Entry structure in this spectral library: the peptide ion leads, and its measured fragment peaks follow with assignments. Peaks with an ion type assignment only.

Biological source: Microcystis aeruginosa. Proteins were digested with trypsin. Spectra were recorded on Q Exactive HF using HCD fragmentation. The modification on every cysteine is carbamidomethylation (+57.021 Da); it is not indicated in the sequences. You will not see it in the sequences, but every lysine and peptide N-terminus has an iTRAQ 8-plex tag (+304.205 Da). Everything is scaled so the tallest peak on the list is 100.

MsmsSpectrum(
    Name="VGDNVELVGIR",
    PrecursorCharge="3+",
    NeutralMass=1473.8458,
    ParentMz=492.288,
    masses=[102.055,158.092,175.119,328.198,345.224,444.293,461.304,557.377,576.324,686.419,690.366],
    heights=[37,29,100,25,53,53,15,60,59,57,99],
    annotation=["E immonium","y1-NH3","y1","y3-NH3","y3","y4","b2","y5","b3","y6","b4"]
)
Match probability: 0.99

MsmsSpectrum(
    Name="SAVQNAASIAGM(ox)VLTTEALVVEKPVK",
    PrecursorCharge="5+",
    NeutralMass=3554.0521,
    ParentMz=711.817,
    masses=[101.071,205.064,243.109,276.101,304.132,305.209,392.242,445.271,451.315,463.279,540.371,562.347,604.892,647.436,654.427,690.406,703.960,760.499,796.021,804.448,875.486,946.519,961.588,1015.544,1033.554],
    heights=[16,29,19,23,17,25,16,16,52,63,25,83,23,100,48,52,37,27,16,28,18,17,16,40,16],
    annotation=["Q immonium","int GM(ox)","int QN","int AGM(ox)","int GM(ox)V","cleaved tag","b1","b2-H2O","y1","b2","y4++","b3","y5++","y3","y6++","b4","y7++","y8++","y9++","b5","b6","b7","y12++","b8-H2O","b8"]
)
Match probability: 0.99

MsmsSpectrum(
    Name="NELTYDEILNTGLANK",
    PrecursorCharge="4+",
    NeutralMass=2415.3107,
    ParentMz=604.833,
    masses=[102.055,136.075,198.087,215.138,216.097,245.076,279.096,305.207,358.160,419.250,451.312,520.296,548.290,565.355,636.392,661.377,744.411,762.424,806.494,1169.551],
    heights=[24,90,15,12,20,34,21,59,12,53,71,21,100,55,52,41,28,15,15,19],
    annotation=["E immonium","Y immonium","int NT-H2O","int LT","int NT","int DE","int YD","cleaved tag","int DEI","b1","y1","a2","b2","y2","y3","b3","b4-H2O","b4","y5","b7"]
)
Match probability: 0.99